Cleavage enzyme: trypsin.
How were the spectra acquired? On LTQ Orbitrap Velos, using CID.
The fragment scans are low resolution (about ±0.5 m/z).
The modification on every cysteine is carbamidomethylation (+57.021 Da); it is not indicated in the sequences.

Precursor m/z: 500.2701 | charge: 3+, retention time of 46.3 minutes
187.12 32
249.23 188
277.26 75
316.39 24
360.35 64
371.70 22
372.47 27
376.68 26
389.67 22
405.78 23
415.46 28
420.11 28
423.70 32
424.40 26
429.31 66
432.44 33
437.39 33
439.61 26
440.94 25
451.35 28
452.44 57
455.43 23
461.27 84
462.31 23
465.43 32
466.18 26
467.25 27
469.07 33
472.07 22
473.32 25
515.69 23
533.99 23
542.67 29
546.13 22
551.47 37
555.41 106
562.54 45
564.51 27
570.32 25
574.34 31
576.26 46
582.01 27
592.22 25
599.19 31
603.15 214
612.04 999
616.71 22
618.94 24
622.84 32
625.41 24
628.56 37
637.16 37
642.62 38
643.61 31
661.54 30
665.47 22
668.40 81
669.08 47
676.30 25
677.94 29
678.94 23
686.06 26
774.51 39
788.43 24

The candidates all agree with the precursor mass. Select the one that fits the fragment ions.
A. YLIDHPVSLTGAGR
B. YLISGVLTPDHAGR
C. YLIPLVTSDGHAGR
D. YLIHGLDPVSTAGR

Option A. b and y ions that find a matching peak: 13 for A, 6 for B, 6 for C and 6 for D.

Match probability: 99%
Fragment assignments: 249.23 a2, 277.26 b2, 360.35 y4, 461.27 y5, 462.31 y5 M+1, 555.41 y11 2+, 574.34 y6, 603.15 y12-H2O 2+, 612.04 y12 2+, 661.54 y7, 668.40 y13 2+